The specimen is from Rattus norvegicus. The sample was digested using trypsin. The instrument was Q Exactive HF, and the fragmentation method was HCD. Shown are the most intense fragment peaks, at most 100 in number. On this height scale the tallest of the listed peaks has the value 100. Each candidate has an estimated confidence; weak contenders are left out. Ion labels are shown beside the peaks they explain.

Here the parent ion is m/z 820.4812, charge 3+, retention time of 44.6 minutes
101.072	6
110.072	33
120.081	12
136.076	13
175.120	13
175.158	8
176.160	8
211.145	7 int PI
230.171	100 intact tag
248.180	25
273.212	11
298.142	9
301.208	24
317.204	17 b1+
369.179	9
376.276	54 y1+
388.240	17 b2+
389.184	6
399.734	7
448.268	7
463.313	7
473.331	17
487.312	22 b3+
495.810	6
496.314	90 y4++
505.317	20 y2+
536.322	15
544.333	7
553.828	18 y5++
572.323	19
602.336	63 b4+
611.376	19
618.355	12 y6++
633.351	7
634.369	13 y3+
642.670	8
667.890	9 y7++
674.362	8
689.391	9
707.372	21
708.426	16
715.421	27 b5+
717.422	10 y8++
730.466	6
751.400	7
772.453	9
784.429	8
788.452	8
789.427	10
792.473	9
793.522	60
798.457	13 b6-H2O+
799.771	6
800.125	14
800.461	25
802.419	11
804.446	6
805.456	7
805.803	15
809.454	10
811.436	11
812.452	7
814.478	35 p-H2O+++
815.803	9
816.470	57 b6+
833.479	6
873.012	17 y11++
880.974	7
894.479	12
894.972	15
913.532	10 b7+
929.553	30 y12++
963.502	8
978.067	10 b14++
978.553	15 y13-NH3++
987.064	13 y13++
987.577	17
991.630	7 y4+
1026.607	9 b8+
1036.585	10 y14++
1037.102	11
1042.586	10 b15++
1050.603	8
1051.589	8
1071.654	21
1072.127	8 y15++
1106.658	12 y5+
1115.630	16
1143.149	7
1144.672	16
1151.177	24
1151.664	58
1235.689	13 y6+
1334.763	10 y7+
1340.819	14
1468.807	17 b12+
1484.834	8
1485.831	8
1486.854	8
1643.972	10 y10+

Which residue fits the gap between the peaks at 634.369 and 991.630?
The distance between the peaks is 357.261, which fits the residue mass of lysine (K) with a TMT 6/10/11-plex tag, 357.258.

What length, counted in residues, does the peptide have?
It contains 16 residues.

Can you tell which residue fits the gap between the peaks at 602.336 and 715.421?
The separation is 113.085, consistent with leucine or isoleucine (L/I) at residue mass 113.084.

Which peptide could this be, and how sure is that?
(tmt)-SAVDLTPIVVEDK(tmt)EEK(tmt)
Chance of being right: 99%
Other candidates: none in contention

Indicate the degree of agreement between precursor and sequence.
The theoretical m/z is 820.4786, which gives an error of +3.2 ppm.